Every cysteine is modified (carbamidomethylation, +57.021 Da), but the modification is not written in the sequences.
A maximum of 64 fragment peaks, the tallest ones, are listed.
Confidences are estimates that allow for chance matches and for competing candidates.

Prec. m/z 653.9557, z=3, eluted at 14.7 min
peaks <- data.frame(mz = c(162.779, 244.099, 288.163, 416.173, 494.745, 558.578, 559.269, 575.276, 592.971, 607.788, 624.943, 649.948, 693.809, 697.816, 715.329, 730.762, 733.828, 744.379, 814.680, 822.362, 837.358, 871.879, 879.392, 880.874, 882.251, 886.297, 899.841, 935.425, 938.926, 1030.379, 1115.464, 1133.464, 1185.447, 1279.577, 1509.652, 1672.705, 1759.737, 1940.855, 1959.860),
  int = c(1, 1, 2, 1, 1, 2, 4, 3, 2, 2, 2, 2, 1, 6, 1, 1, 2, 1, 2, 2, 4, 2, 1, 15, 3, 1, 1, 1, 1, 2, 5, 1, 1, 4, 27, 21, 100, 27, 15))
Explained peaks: y14 1759.737, y12 1509.652, y13 1672.705, precursor 1959.860, y11++ 697.816, y10 1279.577, y5 575.276, y15+++ 624.943
Match: SLSYDDYEQQRPESSR (good)
PTMs: none | Elemental formula: C81H122N24O33 | Calculated monoisotopic mass: 1958.8606 Da | Share of listed intensity explained: 65% | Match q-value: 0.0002 | Species: Periconia digitata | Neutral mass: 1958.845 Da

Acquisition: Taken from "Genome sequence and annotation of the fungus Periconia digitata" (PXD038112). Species: Periconia digitata. Recorded for this sample: strain: Y3 (CNCM I-4278); material: mycelium. Digestion protease: trypsin. The experiment used timsTOF Pro as its mass spectrometer.